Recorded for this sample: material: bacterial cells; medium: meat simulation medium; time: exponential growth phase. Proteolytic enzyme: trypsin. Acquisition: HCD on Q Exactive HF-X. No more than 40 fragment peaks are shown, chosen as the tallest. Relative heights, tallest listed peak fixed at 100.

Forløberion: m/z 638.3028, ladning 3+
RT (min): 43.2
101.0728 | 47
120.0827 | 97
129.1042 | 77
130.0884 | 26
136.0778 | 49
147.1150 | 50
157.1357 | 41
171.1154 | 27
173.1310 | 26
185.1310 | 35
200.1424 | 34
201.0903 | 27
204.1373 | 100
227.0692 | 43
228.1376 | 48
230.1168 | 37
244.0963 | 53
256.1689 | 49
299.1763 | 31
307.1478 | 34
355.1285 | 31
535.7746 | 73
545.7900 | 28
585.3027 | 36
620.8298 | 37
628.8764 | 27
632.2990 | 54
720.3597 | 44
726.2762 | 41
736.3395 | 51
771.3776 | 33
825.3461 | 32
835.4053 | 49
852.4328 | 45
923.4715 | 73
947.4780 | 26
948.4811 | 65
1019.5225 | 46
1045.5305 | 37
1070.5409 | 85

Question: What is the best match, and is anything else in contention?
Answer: QDQDDAAVFAYDRVDGK, probability 99%

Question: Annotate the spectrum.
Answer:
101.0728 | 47 [a1]
120.0827 | 97 [F immonium]
129.1042 | 77 [y1-H2O]
130.0884 | 26 [y1-NH3]
136.0778 | 49 [Y immonium]
147.1150 | 50 [y1]
157.1357 | 41 [?]
171.1154 | 27 [internal AV]
173.1310 | 26 [?]
185.1310 | 35 [?]
200.1424 | 34 [?]
201.0903 | 27 [?]
204.1373 | 100 [y2]
227.0692 | 43 [b2-NH3]
228.1376 | 48 [?]
230.1168 | 37 [?]
244.0963 | 53 [b2]
256.1689 | 49 [?]
299.1763 | 31 [?]
307.1478 | 34 [?]
355.1285 | 31 [b3-NH3]
535.7746 | 73 [y9^2]
545.7900 | 28 [?]
585.3027 | 36 [?]
620.8298 | 37 [y11^2]
628.8764 | 27 [?]
632.2990 | 54 [p-H2O^3]
720.3597 | 44 [?]
726.2762 | 41 [b7-H2O]
736.3395 | 51 [?]
771.3776 | 33 [y14^2]
825.3461 | 32 [b8-H2O]
835.4053 | 49 [y15^2]
852.4328 | 45 [y7]
923.4715 | 73 [y8]
947.4780 | 26 [?]
948.4811 | 65 [?]
1019.5225 | 46 [?]
1045.5305 | 37 [?]
1070.5409 | 85 [y9]

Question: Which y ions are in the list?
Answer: y1, y2, y7, y8, y9, y11, y14 and y15.

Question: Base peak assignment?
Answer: m/z 204.1373: y2, the last 2 residues (GK), charge 1+.